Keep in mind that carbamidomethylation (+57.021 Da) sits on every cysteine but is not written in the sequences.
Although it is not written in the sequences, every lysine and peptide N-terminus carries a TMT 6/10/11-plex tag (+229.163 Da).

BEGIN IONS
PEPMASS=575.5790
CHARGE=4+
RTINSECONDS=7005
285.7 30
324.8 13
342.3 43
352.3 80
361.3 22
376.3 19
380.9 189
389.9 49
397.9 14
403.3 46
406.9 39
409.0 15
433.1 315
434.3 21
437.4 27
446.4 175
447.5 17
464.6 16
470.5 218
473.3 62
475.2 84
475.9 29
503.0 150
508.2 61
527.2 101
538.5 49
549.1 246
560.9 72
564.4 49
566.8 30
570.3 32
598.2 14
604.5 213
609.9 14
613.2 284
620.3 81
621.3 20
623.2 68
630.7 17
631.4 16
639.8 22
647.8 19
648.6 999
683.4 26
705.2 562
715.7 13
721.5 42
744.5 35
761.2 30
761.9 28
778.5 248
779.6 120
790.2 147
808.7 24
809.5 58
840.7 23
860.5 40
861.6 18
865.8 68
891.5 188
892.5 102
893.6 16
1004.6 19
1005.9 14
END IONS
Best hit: TAAFTGLLAQFHELHGK
Assignment confidence: 0.99
PTMs: only the fixed ones | Chemical formula: C101[13C]8H169N25[15N]2O27 | Calculated monoisotopic mass: 2298.2890 Da | Matched intensity: 69% | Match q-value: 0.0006 | Protein: Uncharacterized protein (PAPYR_6440, A0ABQ8UF94) | Observed mass: 2298.287 Da | Cleavage: one end was not made by the enzyme | Order taken from the database: T1-A3, H15-K17
Explained peaks: 285.7: y3++, 342.3: y4++, 406.9: y5++, 446.4: b7++, 470.5: y10+++, 473.3: b3, 475.2: y6++, 503.0: b8++, 527.2: y12+++, 549.1: y7++, 570.3: y3, 613.2: y8++, 620.3: b4, 621.3: b4 isotope, 648.6: y9++, 683.4: y4, 705.2: y10++, 721.5: b5, 744.5: b12++, 778.5: b6, 779.6: b6 isotope, 790.2: y12++, 840.7: y13++, 891.5: b7, 892.5: b7 isotope, 1004.6: b8

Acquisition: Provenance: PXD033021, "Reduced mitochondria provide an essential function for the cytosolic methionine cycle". Origin (species): Paratrimastix pyriformis. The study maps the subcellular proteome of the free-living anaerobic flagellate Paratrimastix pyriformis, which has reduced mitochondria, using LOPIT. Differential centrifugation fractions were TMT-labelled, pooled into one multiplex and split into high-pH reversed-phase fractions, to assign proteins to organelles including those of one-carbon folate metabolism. Conditions of this sample: material: cells; tmt channels: differential centrifugation subcellular fractions (LOPIT). Proteolysis was carried out with trypsin. Fragment spectra were generated by CID and measured on Orbitrap Fusion. Low-resolution MS/MS; allow 0.5 m/z on fragment masses.